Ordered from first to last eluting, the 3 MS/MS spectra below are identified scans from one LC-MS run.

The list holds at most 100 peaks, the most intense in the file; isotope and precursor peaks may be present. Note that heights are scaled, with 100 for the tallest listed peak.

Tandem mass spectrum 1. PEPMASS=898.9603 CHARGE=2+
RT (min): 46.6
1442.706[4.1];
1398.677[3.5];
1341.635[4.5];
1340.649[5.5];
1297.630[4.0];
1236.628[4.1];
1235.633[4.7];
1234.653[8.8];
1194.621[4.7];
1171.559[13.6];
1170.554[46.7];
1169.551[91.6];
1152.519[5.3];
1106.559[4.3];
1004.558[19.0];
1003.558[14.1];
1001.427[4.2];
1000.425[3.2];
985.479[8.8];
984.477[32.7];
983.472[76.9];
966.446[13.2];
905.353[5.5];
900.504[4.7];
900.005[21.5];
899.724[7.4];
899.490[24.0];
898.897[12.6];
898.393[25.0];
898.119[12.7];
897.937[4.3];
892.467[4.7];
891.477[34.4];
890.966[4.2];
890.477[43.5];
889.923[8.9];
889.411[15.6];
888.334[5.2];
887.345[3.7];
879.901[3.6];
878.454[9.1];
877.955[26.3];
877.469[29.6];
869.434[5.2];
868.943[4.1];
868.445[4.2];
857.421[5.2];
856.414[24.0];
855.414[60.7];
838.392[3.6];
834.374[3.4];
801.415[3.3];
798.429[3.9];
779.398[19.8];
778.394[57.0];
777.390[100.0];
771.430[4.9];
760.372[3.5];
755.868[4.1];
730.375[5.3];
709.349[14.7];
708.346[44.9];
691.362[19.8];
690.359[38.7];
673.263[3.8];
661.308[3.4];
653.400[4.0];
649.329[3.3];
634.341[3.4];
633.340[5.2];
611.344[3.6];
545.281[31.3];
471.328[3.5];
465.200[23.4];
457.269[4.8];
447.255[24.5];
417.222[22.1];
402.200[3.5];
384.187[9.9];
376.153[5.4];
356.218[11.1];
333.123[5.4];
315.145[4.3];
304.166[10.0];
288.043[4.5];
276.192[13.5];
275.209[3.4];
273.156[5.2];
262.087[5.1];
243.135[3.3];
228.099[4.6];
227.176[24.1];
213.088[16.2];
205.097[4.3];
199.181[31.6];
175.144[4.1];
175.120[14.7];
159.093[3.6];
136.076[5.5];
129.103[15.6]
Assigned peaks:
imm Y 136.076
imm W 159.093
y1 175.120
a2 199.181
b2 227.176
int LE 243.135
int TK[Carbamyl] 273.156
int WQ 315.145
b3 356.218
int ETK[Carbamyl]-H2O 384.187
int ETK[Carbamyl] 402.200
y3 417.222
b4 457.269
y4 545.281
b5-NH3 611.344
y5 708.346
y5 iso1 709.349
y6-NH3 838.392
y6 855.414
y6 iso1 856.414
y6 iso2 857.421
y7-NH3 966.446
y7 983.472
y7 iso1 984.477
y7 iso2 985.479
y8-NH3 1152.519
y8 1169.551
y8 iso1 1170.554
y8 iso2 1171.559
y9 1340.649
Best candidate: LLETK[Carbamyl]WQFYQNQR [high]

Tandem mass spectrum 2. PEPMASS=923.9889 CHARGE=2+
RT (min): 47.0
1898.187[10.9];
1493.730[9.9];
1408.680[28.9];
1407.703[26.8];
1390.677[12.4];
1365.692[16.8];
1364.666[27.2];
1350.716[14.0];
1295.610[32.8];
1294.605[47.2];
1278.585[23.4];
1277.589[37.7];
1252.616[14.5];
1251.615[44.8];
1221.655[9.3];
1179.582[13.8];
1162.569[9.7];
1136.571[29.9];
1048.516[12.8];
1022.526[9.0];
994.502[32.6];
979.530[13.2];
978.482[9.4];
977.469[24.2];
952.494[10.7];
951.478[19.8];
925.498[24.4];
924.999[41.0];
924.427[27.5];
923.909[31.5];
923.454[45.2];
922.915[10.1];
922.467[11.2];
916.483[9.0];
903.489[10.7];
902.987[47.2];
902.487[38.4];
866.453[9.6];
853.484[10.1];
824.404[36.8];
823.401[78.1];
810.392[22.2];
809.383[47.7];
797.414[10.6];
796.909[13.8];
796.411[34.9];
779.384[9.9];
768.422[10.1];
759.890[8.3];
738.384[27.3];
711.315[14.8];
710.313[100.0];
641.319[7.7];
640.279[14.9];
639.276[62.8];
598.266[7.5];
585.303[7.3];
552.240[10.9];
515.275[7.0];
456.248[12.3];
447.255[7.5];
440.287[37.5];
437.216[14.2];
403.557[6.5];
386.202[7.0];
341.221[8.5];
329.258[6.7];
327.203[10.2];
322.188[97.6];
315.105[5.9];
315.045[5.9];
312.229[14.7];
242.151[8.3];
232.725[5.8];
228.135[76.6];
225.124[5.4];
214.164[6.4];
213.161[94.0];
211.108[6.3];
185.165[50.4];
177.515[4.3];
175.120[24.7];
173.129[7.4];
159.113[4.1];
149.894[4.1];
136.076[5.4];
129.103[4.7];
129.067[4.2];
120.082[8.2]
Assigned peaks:
imm F 120.082
y1 175.120
a2 185.165
b2 213.161
b2 iso1 214.164
int VQ 228.135
int QI 242.151
b3 312.229
y2 322.188
int VVQ 327.203
int VQI 341.221
y3 437.216
b4 440.287
int VQID 456.248
y4 552.240
y5 639.276
y5 iso1 640.279
y6 710.313
y6 iso1 711.315
y7 823.401
y7 iso1 824.404
b8 853.484
y8-NH3 977.469
y8 994.502
y9-NH3 1048.516
y10-NH3 1162.569
y10 1179.582
y11-NH3 1277.589
y11-NH3 iso1 1278.585
y11 1294.605
y11 iso1 1295.610
y12-NH3 1390.677
y12 1407.703
Best candidate: LVVQIDNAK[Carbamyl]LASDDFR [very high]

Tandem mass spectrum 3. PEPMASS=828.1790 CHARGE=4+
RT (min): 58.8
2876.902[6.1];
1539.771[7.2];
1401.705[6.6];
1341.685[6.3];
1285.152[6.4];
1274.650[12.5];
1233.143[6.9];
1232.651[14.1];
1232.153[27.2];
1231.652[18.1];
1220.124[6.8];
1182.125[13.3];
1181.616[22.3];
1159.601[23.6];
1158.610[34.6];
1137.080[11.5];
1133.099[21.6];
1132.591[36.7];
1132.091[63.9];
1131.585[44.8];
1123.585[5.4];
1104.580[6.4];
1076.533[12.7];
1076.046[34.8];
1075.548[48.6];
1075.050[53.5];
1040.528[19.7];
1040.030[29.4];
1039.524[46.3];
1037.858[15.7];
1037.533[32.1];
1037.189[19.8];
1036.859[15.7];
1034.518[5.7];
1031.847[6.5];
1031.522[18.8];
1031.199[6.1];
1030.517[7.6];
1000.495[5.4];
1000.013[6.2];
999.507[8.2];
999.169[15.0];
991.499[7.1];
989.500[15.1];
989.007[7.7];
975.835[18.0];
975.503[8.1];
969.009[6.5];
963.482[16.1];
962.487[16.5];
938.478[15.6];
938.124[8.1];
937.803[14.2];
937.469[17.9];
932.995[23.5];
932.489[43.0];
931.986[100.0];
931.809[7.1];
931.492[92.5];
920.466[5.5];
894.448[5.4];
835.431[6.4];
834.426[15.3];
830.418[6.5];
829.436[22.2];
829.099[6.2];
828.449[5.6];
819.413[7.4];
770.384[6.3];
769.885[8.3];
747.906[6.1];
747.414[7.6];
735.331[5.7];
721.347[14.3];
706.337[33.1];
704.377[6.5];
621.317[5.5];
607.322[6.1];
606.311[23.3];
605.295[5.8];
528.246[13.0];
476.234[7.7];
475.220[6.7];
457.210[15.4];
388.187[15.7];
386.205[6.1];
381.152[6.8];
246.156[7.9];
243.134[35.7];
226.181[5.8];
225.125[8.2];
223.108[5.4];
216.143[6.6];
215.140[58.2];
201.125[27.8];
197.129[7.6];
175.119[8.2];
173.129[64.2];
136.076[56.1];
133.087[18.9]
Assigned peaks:
imm Y 136.076
int TV-CO 173.129
y1 175.119
int PV 197.129
int TV 201.125
a2 215.140
a2 iso1 216.143
b2-H2O 225.125
b2 243.134
int HQD 381.152
int GNLT 386.205
b3-H2O 388.187
b4-H2O 475.220
y4 606.311
int PLLHQD 704.377
y5 721.347
b7 735.331
y12²⁺ 769.885
y12²⁺ iso1 770.384
b8-H2O 830.418
y6 834.426
y6 iso1 835.431
y15²⁺ 931.492
y15²⁺ iso1 931.986
y15²⁺ iso2 932.489
y15²⁺ iso3 932.995
y7 962.487
y7 iso1 963.482
y16²⁺ 989.007
y16²⁺ iso1 989.500
b10-H2O 1030.517
b10-NH3 1031.522
y17²⁺ 1039.524
y17²⁺ iso1 1040.030
y17²⁺ iso2 1040.528
y18²⁺ 1075.050
y18²⁺ iso1 1075.548
y18²⁺ iso2 1076.046
y19²⁺ 1131.585
y19²⁺ iso1 1132.091
y19²⁺ iso2 1132.591
y19²⁺ iso3 1133.099
y9 1158.610
y21²⁺ 1231.652
y21²⁺ iso1 1232.153
y21²⁺ iso2 1232.651
y21²⁺ iso3 1233.143
y11 1401.705
Best candidate: ELYSAGNLTVLATDPLLHQDPVQLDFHFR [very high]

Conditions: Source organism: Homo sapiens. Digestion protease: trypsin. Fragmentation = HCD.